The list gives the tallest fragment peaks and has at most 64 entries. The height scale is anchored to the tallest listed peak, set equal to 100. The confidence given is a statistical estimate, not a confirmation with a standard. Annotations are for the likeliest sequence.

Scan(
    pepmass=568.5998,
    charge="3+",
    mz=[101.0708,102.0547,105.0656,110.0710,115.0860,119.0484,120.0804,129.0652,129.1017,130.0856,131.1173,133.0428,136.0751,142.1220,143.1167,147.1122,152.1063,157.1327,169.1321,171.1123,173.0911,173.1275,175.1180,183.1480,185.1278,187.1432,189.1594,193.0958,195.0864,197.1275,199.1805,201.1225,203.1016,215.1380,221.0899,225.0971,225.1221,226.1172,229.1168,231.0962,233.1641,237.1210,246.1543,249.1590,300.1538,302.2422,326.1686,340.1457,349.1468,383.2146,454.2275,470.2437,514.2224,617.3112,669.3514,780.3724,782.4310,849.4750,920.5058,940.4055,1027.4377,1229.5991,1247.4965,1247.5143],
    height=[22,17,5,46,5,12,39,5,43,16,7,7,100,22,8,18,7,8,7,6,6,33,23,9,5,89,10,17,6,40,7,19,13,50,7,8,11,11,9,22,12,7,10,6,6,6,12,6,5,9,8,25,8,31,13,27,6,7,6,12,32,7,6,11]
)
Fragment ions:
| m/z | ion |
|---|---|
| 102.0547 | imm. E |
| 110.0710 | imm. H |
| 120.0804 | imm. F |
| 133.0428 | imm. C(cam) |
| 136.0751 | imm. Y |
| 143.1167 | int(LG-28) |
| 171.1123 | int(LG) |
| 175.1180 | y1 |
| 187.1432 | a2 |
| 193.0958 | int(GY-28) |
| 197.1275 | b2-18 |
| 203.1016 | int(TE-28) |
| 215.1380 | b2 |
| 221.0899 | int(GY) |
| 225.0971 | int(SH) |
| 231.0962 | int(TE) |
| 246.1543 | y2 |
| 300.1538 | y5-18(2+) |
| 326.1686 | b3-18 |
| 383.2146 | y3 |
| 470.2437 | y4 |
| 514.2224 | y8(2+) |
| 617.3112 | y5 |
| 780.3724 | y6 |
| 940.4055 | y7 |
| 1027.4377 | y8 |
| 1247.5143 | y10 |
Peptide candidates:
* ITELGYSC[+57.0215]YFSHAR | almost certain, 99%
Molecular formula: C76H110N20O23S
Calculated monoisotopic mass: 1702.7773 Da
Precursor mass error: +0.1 ppm
Share of listed intensity explained: 63%
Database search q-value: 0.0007
Neutral mass: 1702.778 Da

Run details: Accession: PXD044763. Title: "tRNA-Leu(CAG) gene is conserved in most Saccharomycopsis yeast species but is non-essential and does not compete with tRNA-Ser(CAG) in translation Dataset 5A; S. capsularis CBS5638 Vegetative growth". The specimen is from Saccharomycopsis capsularis. Conditions of this sample: strain: CBS5638; material: cells; time: 3 days (vegetative growth); medium: YPD agar. Protein cleavage by trypsin. Spectra from Q Exactive. Fragment m/z values are singly charged equivalents where a charge could be assigned, and as recorded otherwise.